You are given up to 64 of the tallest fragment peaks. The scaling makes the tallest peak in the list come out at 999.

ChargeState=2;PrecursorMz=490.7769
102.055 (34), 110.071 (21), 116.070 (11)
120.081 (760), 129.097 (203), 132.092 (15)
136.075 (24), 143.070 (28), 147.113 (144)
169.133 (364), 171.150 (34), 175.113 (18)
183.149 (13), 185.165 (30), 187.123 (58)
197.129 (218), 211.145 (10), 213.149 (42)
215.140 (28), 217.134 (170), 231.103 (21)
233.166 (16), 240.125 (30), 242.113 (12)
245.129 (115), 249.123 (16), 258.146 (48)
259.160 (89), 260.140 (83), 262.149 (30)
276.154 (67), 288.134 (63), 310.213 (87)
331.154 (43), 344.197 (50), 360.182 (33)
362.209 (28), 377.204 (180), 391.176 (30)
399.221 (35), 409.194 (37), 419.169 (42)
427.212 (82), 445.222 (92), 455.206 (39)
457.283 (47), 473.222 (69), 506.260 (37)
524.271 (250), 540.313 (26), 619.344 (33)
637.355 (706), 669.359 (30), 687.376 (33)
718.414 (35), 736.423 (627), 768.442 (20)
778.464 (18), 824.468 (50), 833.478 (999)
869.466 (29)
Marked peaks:
imm E	102.055
imm F	120.081
y1	147.113
PV-CO internal	169.133
PV internal	197.129
a2	217.134
b2	245.129
FT internal	249.123
y2-H2O	258.146
y2	276.154
PVL internal	310.213
b3	344.197
LFT internal	362.209
y3	377.204
b4	457.283
y4-H2O	506.260
y4	524.271
y5-H2O	619.344
y5	637.355
PVLFTE internal	687.376
y6-H2O	718.414
y6	736.423
y7	833.478
Peptide matches: {"FPVLFTEK": 0.99}
Modifications: none; Theoretical neutral mass: 979.5379 Da; Precursor mass error: +1.4 ppm; Matched intensity: 76%; Residues the ladder does not order: none

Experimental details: The proteins were cleaved with trypsin.